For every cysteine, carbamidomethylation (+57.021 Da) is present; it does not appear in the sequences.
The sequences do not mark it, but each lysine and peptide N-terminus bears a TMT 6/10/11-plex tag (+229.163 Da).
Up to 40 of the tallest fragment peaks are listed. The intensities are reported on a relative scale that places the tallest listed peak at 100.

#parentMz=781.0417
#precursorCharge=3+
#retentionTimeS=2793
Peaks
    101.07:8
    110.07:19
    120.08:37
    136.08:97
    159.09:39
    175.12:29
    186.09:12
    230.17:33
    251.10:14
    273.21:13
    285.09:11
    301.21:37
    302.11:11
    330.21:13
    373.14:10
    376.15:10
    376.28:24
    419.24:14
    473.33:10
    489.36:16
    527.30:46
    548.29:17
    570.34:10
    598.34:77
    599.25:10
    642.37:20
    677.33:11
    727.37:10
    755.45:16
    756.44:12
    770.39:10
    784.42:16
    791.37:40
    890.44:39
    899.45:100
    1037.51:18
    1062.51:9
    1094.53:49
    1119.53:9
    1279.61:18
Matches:
1. APEAWDYGQGFVNEEMIR (0.99)
Formula: C102[13C]4H154N25[15N]O32S
Mass error: -0.6 ppm
Cleavages seen: 15 of 17
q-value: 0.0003
Source protein: NADH-cytochrome b5 reductase 3 (CYB5R3, P00387)
Precursor neutral mass: 2340.103 Da
Stretches of unproven order: P2-E3, M16-I17
Fragment ions: 899.45 b(6) | 136.08 imm Y | 598.34 b(4) | 1094.53 y(9) | 527.30 b(3) | 791.37 y(6) | 159.09 imm W | 890.44 y(7) | 301.21 b(1) | 120.08 imm F | 230.17 tag ion | 175.12 y(1) | 1279.61 y(11) | 1037.51 y(8) | 548.29 y(4) | 784.42 b(5) | 419.24 y(3) | 273.21 a(1) | 186.09 internal GQ | 677.33 y(5) | 302.11 internal WD | 570.34 a(4) | 373.14 internal NEE | 599.25 internal PEAWD | 1062.51 b(7) | 1119.53 b(8) | 101.07 imm Q

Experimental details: The origin of the sample is Homo sapiens. Proteolytic enzyme: trypsin. Setup: Q Exactive, HCD.